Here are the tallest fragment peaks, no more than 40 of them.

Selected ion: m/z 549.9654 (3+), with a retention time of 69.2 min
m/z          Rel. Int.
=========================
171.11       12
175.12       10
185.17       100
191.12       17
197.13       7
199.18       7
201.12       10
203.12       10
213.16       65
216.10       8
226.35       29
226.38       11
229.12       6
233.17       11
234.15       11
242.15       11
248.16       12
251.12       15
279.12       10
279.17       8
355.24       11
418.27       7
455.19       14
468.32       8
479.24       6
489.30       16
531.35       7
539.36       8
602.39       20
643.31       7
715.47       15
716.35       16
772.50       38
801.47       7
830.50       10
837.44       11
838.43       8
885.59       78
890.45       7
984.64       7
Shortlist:
1. FMLSPGNADILIQTK - 99%
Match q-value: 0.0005 | Protein match: Inositol 1,4,5-trisphosphate-gated calcium channel ITPR2 (ITPR2, Q14571) | Residues: 655-669 | Species: Homo sapiens | Order not fixed by the main ion series: F1-M2, L3-S4, P5-A8, I12-Q13, T14-K15
Peak identities: y2 at 248.16, y4 at 489.30, y5 at 602.39, y6 at 715.47, y7 at 830.50, b2 at 279.12, b4 at 479.24, a2 at 251.12

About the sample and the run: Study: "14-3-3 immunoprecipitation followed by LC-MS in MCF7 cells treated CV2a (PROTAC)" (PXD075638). The sample material stems from Homo sapiens. Pan-14-3-3 antibody immunoprecipitation from 1 mg lysate on protein A/G magnetic beads, on-bead trypsin digestion, C18 desalting; nanoLC C18 50 cm, 68 min gradient, Orbitrap Exploris 480, DDA HCD positive mode. Recorded for this sample: strain: MCF7; material: cells; extract: pan-14-3-3 immunoprecipitation. Proteolysis: trypsin. Acquisition details: instrument Orbitrap Exploris 480, fragmentation HCD.